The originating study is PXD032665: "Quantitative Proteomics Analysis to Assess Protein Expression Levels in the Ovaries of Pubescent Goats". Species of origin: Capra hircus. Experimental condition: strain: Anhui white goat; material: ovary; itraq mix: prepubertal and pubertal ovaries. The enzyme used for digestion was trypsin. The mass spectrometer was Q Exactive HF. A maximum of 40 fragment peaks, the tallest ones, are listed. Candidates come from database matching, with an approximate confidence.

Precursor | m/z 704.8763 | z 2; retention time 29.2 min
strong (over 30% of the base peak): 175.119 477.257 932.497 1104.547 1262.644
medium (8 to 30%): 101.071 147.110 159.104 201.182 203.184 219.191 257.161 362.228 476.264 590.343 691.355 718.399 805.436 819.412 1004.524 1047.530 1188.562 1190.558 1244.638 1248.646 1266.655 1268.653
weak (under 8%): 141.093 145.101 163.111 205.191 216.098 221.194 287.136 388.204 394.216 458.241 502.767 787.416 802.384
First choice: [iTRAQ8plex]-GDLQSQAMVR (near certain, 99%)
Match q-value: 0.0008 | From protein: Collagen alpha-1(XIV) chain (COL14A1, A0A452FPV4) | Position in protein: 1587-1596 | Taxon: Capra hircus | Observed mass: 1407.738 Da | Residues the ladder does not order: M8-V9
Ion assignments:
y8: 932.50
y1: 175.12
b2: 477.26
b1: 362.23
b4: 718.40
b3: 590.34
y6: 691.36
y4: 476.26
b7: 1004.52
y9: 1047.53
Imm-Q: 101.07
y7: 819.41
y2-NH3: 257.16
b5: 805.44
y7-NH3: 802.38
y3-NH3: 388.20
b5-H2O: 787.42
int(SQA): 287.14
int(QS): 216.10
y8-NH3^2+: 458.24